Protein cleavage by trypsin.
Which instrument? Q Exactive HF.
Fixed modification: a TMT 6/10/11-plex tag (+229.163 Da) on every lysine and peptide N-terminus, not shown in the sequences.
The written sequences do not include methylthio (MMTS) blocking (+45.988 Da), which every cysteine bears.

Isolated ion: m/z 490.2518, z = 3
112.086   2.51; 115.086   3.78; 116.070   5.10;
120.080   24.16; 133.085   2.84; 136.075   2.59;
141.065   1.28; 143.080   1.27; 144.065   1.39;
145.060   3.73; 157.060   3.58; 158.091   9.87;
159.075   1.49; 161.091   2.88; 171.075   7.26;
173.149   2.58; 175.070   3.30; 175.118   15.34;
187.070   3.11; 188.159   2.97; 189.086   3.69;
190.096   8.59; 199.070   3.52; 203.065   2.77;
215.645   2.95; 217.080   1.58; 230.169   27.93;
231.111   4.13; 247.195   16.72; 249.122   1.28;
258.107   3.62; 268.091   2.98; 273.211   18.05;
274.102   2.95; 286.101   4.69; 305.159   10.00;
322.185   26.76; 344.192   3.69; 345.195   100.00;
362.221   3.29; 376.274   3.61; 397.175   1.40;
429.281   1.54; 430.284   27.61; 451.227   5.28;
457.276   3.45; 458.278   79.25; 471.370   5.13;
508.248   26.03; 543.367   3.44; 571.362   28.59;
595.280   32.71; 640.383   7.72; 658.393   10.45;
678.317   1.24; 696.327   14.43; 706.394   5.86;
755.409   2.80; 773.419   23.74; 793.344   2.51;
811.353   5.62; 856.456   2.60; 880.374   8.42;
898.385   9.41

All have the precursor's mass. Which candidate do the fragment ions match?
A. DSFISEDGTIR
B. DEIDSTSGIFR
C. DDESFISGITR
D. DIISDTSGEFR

Option D. Matches (b and y ions) = 2 for A, 3 for B, 2 for C and 13 for D.

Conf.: almost certain
Peak assignments: [(345.195, "b1"), (458.278, "b2"), (595.280, "y5"), (571.362, "b3"), (230.169, "intact tag"), (430.284, "a2"), (322.185, "y2"), (508.248, "y4"), (120.080, "Imm-F"), (773.419, "b5"), (175.118, "y1"), (696.327, "y6"), (658.393, "b4"), (305.159, "y2-NH3"), (158.091, "y1-NH3"), (898.385, "y8"), (880.374, "y8-H2O"), (640.383, "b4-H2O"), (171.075, "TS-H2O internal"), (811.353, "y7"), (451.227, "y3"), (145.060, "SG internal"), (189.086, "TS internal"), (199.070, "DT-H2O internal"), (543.367, "a3"), (175.070, "SD-CO internal"), (187.070, "GE internal"), (274.102, "SGE internal"), (161.091, "TS-CO internal"), (755.409, "b5-H2O"), (203.065, "SD internal"), (856.456, "b6-H2O"), (112.086, "Imm-R-NH3"), (793.344, "y7-H2O"), (217.080, "DT internal"), (159.075, "GE-CO internal"), (397.175, "y7-H2O^2+"), (678.317, "y6-H2O")]